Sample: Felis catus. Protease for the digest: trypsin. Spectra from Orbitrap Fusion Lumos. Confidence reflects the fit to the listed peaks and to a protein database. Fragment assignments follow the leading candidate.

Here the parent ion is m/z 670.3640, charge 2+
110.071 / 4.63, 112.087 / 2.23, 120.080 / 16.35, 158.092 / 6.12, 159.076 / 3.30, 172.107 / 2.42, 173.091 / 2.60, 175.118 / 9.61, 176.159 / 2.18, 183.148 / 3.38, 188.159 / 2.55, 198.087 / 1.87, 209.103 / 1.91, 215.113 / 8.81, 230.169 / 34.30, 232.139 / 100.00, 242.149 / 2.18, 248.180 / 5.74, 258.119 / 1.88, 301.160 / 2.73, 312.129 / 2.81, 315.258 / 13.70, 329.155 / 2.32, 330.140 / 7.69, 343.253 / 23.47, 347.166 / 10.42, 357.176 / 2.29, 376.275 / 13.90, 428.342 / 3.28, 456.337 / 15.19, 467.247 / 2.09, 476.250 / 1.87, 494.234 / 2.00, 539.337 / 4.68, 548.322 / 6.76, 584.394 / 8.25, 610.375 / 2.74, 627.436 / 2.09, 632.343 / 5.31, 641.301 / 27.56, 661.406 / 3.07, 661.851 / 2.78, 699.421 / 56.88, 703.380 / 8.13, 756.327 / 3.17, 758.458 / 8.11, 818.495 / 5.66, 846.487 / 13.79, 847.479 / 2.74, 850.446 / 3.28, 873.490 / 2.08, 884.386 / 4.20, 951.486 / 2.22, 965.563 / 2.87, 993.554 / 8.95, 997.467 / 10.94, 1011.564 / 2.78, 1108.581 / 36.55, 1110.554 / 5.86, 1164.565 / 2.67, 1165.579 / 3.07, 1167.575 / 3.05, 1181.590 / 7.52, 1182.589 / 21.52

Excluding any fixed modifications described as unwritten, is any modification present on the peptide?
Yes, it carries a TMT 6/10/11-plex tag on the N-terminus and deamidation on N7.

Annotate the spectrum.
175.118 (y1), 232.139 (y2), 347.166 (y3), 494.234 (y4), 641.301 (y5), 756.327 (y6), 884.386 (y7), 997.467 (y8), 343.253 (b1), 456.337 (b2), 584.394 (b3), 699.421 (b4), 846.487 (b5), 993.554 (b6), 1108.581 (b7), 158.092 (y1-NH3), 215.113 (y2-NH3), 329.155 (y3-H2O), 330.140 (y3-NH3), 315.258 (a1), 428.342 (a2), 818.495 (a5), 965.563 (a6), 661.851 (precursor-NH3^2+), 242.149 (internal LQ), 357.176 (internal LQD), 112.087 (immonium R-NH3), 120.080 (immonium F), 230.169 (cleaved tag)

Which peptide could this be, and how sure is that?
* (+229.16)-LLQDFFN(+0.98)GR 0.99